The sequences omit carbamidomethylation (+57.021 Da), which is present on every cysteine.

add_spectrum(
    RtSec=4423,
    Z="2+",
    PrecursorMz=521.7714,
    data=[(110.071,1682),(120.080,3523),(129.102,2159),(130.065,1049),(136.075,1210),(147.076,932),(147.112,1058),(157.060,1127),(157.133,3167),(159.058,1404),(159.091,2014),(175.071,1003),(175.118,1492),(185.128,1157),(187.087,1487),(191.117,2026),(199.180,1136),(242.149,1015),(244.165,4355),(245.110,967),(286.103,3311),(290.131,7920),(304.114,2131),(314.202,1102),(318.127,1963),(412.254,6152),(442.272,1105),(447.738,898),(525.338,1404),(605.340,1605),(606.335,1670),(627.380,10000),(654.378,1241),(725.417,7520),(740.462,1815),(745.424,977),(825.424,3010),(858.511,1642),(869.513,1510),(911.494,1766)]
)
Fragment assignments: y1-H2O at 129.102, y1 at 147.112, Imm-W at 159.091, y2 at 244.165, a2 at 290.131, b2 at 318.127, y4 at 412.254, y8-NH3 2+ at 447.738, y5 at 525.338, y6 at 654.378, y7 at 725.417, y8 at 911.494
Putative IDs:
  MWAEIPAPK [99%]
Modified residues: none
Precursor neutral mass: 1041.528 Da
Order not shown by the fragments: P6-A7

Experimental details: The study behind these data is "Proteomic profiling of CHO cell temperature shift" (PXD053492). The sample was obtained from Cricetulus griseus. Sample details: strain: CHO-K1 (monoclonal antibody producing); material: cells; medium: SFM-II; treatment: temperature shift to 31 °C. The proteins had been digested by trypsin. Note that the data were acquired on Orbitrap Eclipse with HCD fragmentation.